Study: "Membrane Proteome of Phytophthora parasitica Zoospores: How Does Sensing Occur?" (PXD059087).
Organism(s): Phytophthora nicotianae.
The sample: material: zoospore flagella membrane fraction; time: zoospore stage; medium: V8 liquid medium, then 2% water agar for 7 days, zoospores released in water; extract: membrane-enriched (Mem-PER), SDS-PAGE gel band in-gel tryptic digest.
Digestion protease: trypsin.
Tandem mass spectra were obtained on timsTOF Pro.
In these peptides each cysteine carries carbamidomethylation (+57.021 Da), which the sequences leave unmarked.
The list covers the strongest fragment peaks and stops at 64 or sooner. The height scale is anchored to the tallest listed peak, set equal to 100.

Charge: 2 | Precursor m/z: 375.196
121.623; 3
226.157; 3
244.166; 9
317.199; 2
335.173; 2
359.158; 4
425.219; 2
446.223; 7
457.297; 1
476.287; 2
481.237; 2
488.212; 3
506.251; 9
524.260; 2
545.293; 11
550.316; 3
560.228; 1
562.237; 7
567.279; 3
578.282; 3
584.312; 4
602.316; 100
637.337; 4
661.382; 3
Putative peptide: FGVDSPK (confidence 0.99)
PTMs: none
Monoisotopic mass: 748.3756 Da
Matched intensity: 73%
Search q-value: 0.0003
Ions assigned: {"y2": 244.166, "y4": 446.223, "y5": 545.293, "y6": 602.316, "y2-H2O": 226.157, "y6-H2O": 584.312, "b5-H2O": 488.212, "internal GVDS": 359.158}